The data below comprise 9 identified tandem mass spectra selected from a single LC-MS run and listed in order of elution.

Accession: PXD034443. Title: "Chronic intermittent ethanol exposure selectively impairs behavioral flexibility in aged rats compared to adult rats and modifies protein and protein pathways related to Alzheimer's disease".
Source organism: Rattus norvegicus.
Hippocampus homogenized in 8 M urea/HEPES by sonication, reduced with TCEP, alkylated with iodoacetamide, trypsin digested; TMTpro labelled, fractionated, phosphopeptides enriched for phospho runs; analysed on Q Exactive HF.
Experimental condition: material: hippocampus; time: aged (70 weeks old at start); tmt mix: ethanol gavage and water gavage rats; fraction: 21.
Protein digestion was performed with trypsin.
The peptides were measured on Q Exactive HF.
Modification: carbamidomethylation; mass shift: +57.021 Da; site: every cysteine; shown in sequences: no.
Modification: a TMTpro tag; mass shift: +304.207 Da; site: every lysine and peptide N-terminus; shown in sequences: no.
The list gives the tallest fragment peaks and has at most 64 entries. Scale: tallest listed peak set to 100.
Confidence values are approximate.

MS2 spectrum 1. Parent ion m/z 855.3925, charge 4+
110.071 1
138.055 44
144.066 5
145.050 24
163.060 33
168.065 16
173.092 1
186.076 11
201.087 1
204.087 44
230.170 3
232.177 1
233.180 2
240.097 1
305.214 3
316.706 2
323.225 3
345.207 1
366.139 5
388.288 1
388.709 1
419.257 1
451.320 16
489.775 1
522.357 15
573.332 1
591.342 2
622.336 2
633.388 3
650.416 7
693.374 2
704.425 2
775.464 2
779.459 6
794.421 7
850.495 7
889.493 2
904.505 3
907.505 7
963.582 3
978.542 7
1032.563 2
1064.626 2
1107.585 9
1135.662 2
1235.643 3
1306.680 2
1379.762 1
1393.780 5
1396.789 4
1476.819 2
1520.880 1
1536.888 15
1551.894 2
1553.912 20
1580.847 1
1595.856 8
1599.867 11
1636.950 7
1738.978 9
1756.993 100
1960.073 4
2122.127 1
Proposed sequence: N(HexNAc2Hex9)ATLAEQAK
Assignment confidence: 0.90
Alternative assignments: none in contention
Marked peaks: Y1 at 1756.993, HexNAc fragment oxonium at 138.055, HexNAc oxonium at 204.087, Y0 at 1553.912, y1 at 451.320, HexNAc-2H2O oxonium at 168.065, y2 at 522.357, HexNAc-H2O oxonium at 186.076, y5 at 850.495, y3 at 650.416, y4 at 779.459, HexHexNAc oxonium at 366.139, HexNAc fragment oxonium at 144.066, Y2 at 1960.073, cleaved tag at 305.214, b6 at 904.505, y6 at 963.582, y3-NH3 at 633.388, b5 at 775.464, y8 at 1135.662, b7 at 1032.563, y7 at 1064.626, b3 at 591.342, b4 at 704.425, b3-H2O at 573.332, Y3 at 2122.127, internal-AE at 201.087, b1 at 419.257, internal-AT at 173.092

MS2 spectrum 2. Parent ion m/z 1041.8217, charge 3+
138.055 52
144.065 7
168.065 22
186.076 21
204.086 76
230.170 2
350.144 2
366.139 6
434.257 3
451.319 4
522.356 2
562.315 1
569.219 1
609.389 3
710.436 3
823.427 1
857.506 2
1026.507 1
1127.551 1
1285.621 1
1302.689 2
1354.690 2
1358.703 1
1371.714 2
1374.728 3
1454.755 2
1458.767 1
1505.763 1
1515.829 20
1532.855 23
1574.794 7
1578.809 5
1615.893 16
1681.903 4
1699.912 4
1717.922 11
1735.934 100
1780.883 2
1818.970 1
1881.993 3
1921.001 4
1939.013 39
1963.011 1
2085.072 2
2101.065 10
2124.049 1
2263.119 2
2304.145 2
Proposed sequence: EQNFTSAK, glycosylated (about 1591 Da of glycan, composition uncertain)
Assignment confidence: 0.90
Alternative assignments: none in contention
Marked peaks: Y1 at 1735.934, HexNAc oxonium at 204.086, HexNAc fragment oxonium at 138.055, Y2 at 1939.013, Y0 at 1532.855, HexNAc-2H2O oxonium at 168.065, HexNAc-H2O oxonium at 186.076, Y3 at 2101.065, HexNAc fragment oxonium at 144.065, HexHexNAc oxonium at 366.139, y1 at 451.319, y4 at 710.436, y3 at 609.389, Y1+Fuc at 1881.993, b1 at 434.257, Y4 at 2263.119, y2 at 522.356, y5 at 857.506, Y2+Fuc at 2085.072, b2 at 562.315, b4 at 823.427

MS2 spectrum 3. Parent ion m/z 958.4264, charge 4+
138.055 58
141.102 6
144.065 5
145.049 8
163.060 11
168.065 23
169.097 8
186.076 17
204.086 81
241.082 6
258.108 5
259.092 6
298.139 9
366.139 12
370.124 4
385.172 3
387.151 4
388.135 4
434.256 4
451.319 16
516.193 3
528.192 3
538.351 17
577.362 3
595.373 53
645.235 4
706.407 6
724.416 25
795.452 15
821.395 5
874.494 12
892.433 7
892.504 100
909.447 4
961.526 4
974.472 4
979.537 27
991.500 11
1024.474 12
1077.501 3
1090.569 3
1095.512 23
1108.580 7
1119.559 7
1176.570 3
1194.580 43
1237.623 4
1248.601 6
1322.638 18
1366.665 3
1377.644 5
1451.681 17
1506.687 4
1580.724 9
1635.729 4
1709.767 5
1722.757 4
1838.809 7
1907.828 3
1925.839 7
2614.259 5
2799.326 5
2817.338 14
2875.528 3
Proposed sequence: EN(HexNAc2Hex5)GTDAVQEEEESPAEGSK
Assignment confidence: 0.90
Alternative assignments: none in contention
Marked peaks: y6 at 892.504, HexNAc oxonium at 204.086, HexNAc fragment oxonium at 138.055, y3 at 595.373, y7 at 979.537, y4 at 724.416, HexNAc-2H2O oxonium at 168.065, HexNAc-H2O oxonium at 186.076, y2 at 538.351, y1 at 451.319, y5 at 795.452, Y1 at 2817.338, HexHexNAc oxonium at 366.139, y6-H2O at 874.494, b7 at 991.500, internal-PAE at 298.139, internal-PA at 169.097, y8 at 1108.580, b8 at 1119.559, b6 at 892.433, internal-EE at 259.092, b9 at 1248.601, internal-EE-H2O at 241.082, internal-PA-CO at 141.102, y4-H2O at 706.407, Y0 at 2614.259, b5 at 821.395, HexNAc fragment oxonium at 144.065, internal-QE at 258.108, b10 at 1377.644, internal-EEE-H2O at 370.124, y9 at 1237.623, b7-NH3 at 974.472, b11 at 1506.687, b12 at 1635.729, internal-QEE at 387.151, internal-EEE at 388.135, b13 at 1722.757, b1 at 434.256, y7-H2O at 961.526, Hex2HexNAc oxonium at 528.192, internal-QEEE at 516.193, internal-ESPA at 385.172, y10 at 1366.665, y3-H2O at 577.362, y8-H2O at 1090.569

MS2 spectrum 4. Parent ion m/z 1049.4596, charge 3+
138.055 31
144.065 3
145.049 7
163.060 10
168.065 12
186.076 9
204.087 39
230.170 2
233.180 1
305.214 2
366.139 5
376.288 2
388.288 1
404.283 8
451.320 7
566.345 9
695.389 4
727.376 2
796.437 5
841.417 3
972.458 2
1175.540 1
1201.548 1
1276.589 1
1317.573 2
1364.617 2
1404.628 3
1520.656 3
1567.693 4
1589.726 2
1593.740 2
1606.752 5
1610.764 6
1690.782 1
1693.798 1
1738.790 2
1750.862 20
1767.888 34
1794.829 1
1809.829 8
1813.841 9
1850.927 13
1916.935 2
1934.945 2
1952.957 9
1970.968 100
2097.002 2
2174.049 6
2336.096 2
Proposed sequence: VYCN(HexNAc2Hex6)MTEDK
Assignment confidence: 0.90
Alternative assignments: none in contention
Marked peaks: Y1 at 1970.968, HexNAc oxonium at 204.087, Y0 at 1767.888, HexNAc fragment oxonium at 138.055, HexNAc-2H2O oxonium at 168.065, y2 at 566.345, HexNAc-H2O oxonium at 186.076, b1 at 404.283, y1 at 451.320, Y2 at 2174.049, y4 at 796.437, HexHexNAc oxonium at 366.139, y3 at 695.389, b4 at 841.417, HexNAc fragment oxonium at 144.065, a1 at 376.288, Y3 at 2336.096, b3 at 727.376, cleaved tag at 305.214, b5 at 972.458, b8 at 1317.573, y8 at 1364.617, y7 at 1201.548

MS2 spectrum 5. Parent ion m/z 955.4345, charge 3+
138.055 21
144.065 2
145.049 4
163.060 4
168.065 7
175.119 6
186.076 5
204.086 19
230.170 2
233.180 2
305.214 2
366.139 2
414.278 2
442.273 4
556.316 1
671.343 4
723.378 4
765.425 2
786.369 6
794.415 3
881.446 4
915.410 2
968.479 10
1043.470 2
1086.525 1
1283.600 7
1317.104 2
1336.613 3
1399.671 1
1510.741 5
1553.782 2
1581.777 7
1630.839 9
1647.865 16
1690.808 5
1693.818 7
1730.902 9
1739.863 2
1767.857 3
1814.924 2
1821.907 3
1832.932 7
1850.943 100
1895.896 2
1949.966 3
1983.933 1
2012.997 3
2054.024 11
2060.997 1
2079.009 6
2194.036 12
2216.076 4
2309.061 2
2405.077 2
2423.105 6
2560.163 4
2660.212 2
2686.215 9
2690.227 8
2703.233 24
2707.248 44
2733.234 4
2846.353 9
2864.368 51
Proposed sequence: FN(HexNAc2Hex5)STEYQVVTR
Assignment confidence: 0.90
Alternative assignments: none in contention
Marked peaks: Y1 at 1850.943, HexNAc fragment oxonium at 138.055, HexNAc oxonium at 204.086, Y0 at 1647.865, Y2 at 2054.024, HexNAc-2H2O oxonium at 168.065, y1 at 175.119, HexNAc-H2O oxonium at 186.076, Y3 at 2216.076, y6 at 765.425, HexHexNAc oxonium at 366.139, cleaved tag at 305.214, HexNAc fragment oxonium at 144.065

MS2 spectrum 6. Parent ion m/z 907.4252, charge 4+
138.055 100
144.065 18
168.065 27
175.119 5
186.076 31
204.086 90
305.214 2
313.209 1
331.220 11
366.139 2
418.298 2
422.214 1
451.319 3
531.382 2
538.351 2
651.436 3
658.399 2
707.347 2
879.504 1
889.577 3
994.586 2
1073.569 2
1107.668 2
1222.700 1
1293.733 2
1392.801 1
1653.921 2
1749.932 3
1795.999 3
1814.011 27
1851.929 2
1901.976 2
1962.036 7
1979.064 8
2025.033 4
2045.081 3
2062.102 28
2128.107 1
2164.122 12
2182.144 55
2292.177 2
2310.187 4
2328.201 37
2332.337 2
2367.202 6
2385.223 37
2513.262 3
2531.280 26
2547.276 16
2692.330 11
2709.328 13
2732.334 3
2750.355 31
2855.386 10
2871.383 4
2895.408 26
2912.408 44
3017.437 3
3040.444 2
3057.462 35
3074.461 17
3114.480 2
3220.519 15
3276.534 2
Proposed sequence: VQN(HexNAc5Hex3Fuc1)MSQSIEVLDRR
Assignment confidence: 0.90
Alternative assignments: none in contention
Marked peaks: HexNAc fragment oxonium at 138.055, HexNAc oxonium at 204.086, Y1 at 2182.144, Y2 at 2385.223, Y1+Fuc at 2328.201, HexNAc-H2O oxonium at 186.076, HexNAc-2H2O oxonium at 168.065, Y2+Fuc at 2531.280, HexNAc fragment oxonium at 144.065, Y3 at 2547.276, Y4 at 2709.328, y2 at 331.220, Y0 at 1979.064, y1 at 175.119, Y5 at 2871.383, HexHexNAc oxonium at 366.139, y5 at 658.399, cleaved tag at 305.214, y2-H2O at 313.209

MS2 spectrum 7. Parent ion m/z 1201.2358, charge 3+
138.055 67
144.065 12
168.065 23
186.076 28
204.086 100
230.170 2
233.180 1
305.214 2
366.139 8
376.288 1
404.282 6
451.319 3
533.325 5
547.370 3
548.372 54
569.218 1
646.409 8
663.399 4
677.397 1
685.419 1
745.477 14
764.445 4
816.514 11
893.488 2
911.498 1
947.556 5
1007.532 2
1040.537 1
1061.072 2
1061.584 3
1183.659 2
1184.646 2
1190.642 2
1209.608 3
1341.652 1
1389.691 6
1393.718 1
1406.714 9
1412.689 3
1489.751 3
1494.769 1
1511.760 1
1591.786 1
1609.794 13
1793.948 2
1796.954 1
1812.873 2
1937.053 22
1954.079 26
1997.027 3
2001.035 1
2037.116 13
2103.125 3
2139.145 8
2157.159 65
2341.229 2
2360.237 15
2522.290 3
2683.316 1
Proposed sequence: VELVAMNETDPK plus an N-glycan near 1648 Da; its composition is open
Assignment confidence: 0.90
Alternative assignments: none in contention
Marked peaks: HexNAc oxonium at 204.086, HexNAc fragment oxonium at 138.055, Y1 at 2157.159, y2 at 548.372, HexNAc-H2O oxonium at 186.076, Y0 at 1954.079, HexNAc-2H2O oxonium at 168.065, Y2 at 2360.237, b4 at 745.477, HexNAc fragment oxonium at 144.065, b5 at 816.514, b10 at 1406.714, HexHexNAc oxonium at 366.139, b3 at 646.409, b1 at 404.282, b10-NH3 at 1389.691, b6 at 947.556, b2 at 533.325, y4 at 764.445, y3 at 663.399, y1 at 451.319, y8 at 1209.608, Y3 at 2522.290, y5 at 893.488, b8 at 1190.642, cleaved tag at 305.214, y6 at 1007.532, a1 at 376.288

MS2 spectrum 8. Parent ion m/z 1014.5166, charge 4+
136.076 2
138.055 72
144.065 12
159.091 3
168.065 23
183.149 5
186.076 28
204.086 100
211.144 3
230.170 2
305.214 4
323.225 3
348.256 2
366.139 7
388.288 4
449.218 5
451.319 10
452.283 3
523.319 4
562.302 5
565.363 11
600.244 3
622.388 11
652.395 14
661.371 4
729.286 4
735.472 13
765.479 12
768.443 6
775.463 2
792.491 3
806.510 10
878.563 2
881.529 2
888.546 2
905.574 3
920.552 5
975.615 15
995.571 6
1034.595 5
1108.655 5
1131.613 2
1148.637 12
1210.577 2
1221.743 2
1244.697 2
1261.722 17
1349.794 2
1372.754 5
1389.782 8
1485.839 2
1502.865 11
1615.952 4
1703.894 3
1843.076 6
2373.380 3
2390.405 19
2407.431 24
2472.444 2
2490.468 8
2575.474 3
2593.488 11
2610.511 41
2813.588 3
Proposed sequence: FAVLANNNLQILNINK carrying about 1648 Da of N-glycan of unsettled composition
Assignment confidence: 0.90
Alternative assignments: none in contention
Marked peaks: HexNAc oxonium at 204.086, HexNAc fragment oxonium at 138.055, Y1 at 2610.511, HexNAc-H2O oxonium at 186.076, Y0 at 2407.431, HexNAc-2H2O oxonium at 168.065, b9 at 1261.722, b4 at 735.472, HexNAc fragment oxonium at 144.065, b8 at 1148.637, y2 at 565.363, b3 at 622.388, b11 at 1502.865, y1 at 451.319, b5 at 806.510, b10 at 1389.782, HexHexNAc oxonium at 366.139, b14 at 1843.076, b7 at 1034.595, b10-NH3 at 1372.754, b6 at 920.552, b2 at 523.319, b12 at 1615.952, cleaved tag at 305.214, b1 at 452.283, y5 at 905.574, Y2 at 2813.588, y4 at 792.491, b8-NH3 at 1131.613, b11-NH3 at 1485.839, b9-NH3 at 1244.697, y5-NH3 at 888.546, y4-NH3 at 775.463

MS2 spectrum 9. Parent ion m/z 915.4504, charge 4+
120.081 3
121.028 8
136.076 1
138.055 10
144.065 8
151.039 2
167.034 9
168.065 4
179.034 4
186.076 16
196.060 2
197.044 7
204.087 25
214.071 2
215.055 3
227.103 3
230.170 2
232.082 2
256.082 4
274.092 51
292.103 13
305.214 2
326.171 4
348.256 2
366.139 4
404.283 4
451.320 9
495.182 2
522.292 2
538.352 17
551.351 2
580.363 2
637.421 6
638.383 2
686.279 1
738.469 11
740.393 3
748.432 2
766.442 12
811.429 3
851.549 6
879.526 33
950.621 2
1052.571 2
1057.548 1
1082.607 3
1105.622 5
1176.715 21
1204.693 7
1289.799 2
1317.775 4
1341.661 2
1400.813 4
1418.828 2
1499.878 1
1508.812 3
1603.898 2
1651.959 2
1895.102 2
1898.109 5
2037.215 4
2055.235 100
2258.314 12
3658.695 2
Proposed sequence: VFSQIPEVITVSK + O-linked sugar of composition HexNAc2Hex2NeuAc3 (+1603.551 Da) (site open)
Assignment confidence: 0.90
Alternative assignments: none in contention
Marked peaks: Y0 at 2055.235, NeuAc-H2O oxonium at 274.092, b5 at 879.526, HexNAc oxonium at 204.087, y8 at 1176.715, y2 at 538.352, HexNAc-H2O oxonium at 186.076, NeuAc oxonium at 292.103, Y1 at 2258.314, b4 at 766.442, y4 at 738.469, HexNAc fragment oxonium at 138.055, y1 at 451.320, HexNAc fragment oxonium at 144.065, b8 at 1204.693, y5 at 851.549, y3 at 637.421, b7 at 1105.622, b1 at 404.283, HexNAc-2H2O oxonium at 168.065, b9 at 1317.775, HexHexNAc oxonium at 366.139, internal-PEV at 326.171, b10-H2O at 1400.813, internal-PE at 227.103, immonium F at 120.081, b2 at 551.351, b10 at 1418.828, y9 at 1289.799, cleaved tag at 305.214, y6 at 950.621, b4-H2O at 748.432, y12 at 1651.959, b3 at 638.383, b11-H2O at 1499.878